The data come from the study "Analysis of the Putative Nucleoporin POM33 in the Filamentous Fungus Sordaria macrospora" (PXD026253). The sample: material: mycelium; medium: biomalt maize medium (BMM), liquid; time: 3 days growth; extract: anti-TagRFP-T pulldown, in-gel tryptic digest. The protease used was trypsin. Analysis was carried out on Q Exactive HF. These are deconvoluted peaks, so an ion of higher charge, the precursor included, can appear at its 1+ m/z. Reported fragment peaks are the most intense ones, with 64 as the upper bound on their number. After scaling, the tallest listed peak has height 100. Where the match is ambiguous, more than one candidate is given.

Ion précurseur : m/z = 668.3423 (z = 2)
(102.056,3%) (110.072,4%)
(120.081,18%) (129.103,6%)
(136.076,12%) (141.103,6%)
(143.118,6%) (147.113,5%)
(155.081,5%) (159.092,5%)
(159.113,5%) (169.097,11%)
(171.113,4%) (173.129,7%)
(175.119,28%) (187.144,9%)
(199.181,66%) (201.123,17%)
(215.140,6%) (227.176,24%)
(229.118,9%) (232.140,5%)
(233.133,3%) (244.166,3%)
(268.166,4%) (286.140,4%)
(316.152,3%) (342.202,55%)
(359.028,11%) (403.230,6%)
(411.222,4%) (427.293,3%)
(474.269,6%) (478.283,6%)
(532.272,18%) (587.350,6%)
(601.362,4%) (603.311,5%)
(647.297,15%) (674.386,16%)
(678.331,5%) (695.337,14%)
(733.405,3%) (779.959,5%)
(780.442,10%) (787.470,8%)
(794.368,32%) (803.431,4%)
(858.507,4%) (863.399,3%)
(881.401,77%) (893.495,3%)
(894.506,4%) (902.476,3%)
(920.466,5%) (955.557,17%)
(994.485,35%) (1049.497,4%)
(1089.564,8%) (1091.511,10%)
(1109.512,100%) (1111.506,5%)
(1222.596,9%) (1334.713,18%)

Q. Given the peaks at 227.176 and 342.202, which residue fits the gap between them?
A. Observed difference: 115.026. Matching residue: aspartate (D). Residue mass: 115.027.

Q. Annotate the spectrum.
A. {"immonium E": 102.056, "immonium F": 120.081, "LS-CO internal": 173.129, "y1": 175.119, "a2": 199.181, "LS internal": 201.123, "b2": 227.176, "LD internal": 229.118, "DLS internal": 316.152, "b3": 342.202, "y3": 403.230, "y4": 532.272, "y5": 647.297, "y6": 794.368, "y7": 881.401, "y8": 994.485, "y9-H2O": 1091.511, "y9": 1109.512, "y10": 1222.596}

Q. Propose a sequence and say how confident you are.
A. LLDLSFDEIDR, 0.99

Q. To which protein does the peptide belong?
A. Uncharacterized protein (SMACR_04194, A0A8S8ZJ79), residues 176 to 186.

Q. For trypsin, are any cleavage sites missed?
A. Zero missed sites.

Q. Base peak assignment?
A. For m/z 1109.512, the assignment is y9: the last 9 residues (DLSFDEIDR), charge 1+.